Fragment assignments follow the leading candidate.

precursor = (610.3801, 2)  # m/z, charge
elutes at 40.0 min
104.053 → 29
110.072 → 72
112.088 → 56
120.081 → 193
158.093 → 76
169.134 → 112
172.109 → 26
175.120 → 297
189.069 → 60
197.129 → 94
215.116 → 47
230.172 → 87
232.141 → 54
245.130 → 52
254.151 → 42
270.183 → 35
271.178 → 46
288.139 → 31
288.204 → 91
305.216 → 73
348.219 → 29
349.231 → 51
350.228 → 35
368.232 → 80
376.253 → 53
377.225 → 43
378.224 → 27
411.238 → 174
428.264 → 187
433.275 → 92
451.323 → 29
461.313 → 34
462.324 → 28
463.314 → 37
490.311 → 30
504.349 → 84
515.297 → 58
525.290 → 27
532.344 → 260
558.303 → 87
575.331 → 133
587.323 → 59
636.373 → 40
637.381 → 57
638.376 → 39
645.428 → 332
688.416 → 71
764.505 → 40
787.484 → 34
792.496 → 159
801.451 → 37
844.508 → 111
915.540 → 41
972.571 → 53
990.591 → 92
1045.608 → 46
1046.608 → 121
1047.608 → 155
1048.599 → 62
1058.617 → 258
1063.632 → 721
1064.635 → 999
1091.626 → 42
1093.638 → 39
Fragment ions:
| m/z | ion |
|---|---|
| 175.120 | y1 |
| 232.141 | y2 |
| 428.264 | y4 |
| 575.331 | y5 |
| 688.416 | y6 |
| 787.484 | y7 |
| 844.508 | y8 |
| 376.253 | b1 |
| 433.275 | b2 |
| 532.344 | b3 |
| 645.428 | b4 |
| 792.496 | b5 |
| 158.093 | y1-NH3 |
| 215.116 | y2-NH3 |
| 411.238 | y4-NH3 |
| 558.303 | y5-NH3 |
| 504.349 | a3 |
| 764.505 | a5 |
| 254.151 | internal PVG |
| 270.183 | internal GVI |
| 112.088 | immonium R-NH3 |
| 120.081 | immonium F |
| 305.216 | tag ion |
Proposed peptides:
* (tmtpro)-AGVIFPVGR (very high)
Calculated monoisotopic mass: 1218.7409 Da | Mass error: +3.9 ppm | Explained intensity: 40% | Backbone bonds with an ion: 7 of 8

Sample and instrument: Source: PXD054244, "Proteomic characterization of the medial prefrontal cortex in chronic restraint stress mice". The sample is from Mus musculus. Sample details: material: medial prefrontal cortex. The protein sample was treated with trypsin for digestion. For these measurements the instrument was Orbitrap Fusion Lumos.